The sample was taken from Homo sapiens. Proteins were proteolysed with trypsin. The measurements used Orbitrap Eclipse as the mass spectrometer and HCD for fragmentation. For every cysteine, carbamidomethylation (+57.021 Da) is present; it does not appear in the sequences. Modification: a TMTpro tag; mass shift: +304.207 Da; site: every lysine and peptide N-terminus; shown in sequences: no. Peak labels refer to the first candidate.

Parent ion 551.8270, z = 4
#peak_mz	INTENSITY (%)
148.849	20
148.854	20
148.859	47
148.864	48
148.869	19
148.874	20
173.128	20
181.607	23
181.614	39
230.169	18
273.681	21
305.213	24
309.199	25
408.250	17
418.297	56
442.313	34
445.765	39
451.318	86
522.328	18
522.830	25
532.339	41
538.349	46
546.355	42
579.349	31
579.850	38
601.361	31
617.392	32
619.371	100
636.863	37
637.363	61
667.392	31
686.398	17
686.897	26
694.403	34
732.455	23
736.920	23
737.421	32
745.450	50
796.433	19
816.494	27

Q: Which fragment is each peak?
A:
619.37 → b3
451.32 → y1
418.30 → b1
532.34 → b2
579.85 → y4++ iso1
636.86 → y5++
442.31 → y2++
737.42 → y7++ iso1
579.35 → y4++
601.36 → b3-H2O
686.90 → y6++ iso1
305.21 → intact tag
736.92 → y7++
732.46 → b4
522.33 → y3++
686.40 → y6++

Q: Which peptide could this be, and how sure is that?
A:
* INSITVDNCKK [0.99]

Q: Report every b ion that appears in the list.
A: b1, b2, b3 and b4.

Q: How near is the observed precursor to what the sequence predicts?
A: Theoretical m/z 551.8277; mass error -1.2 ppm.

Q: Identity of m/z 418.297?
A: The peak at m/z 418.297 is assigned to b1, which represents the first residue (I), charge 1+.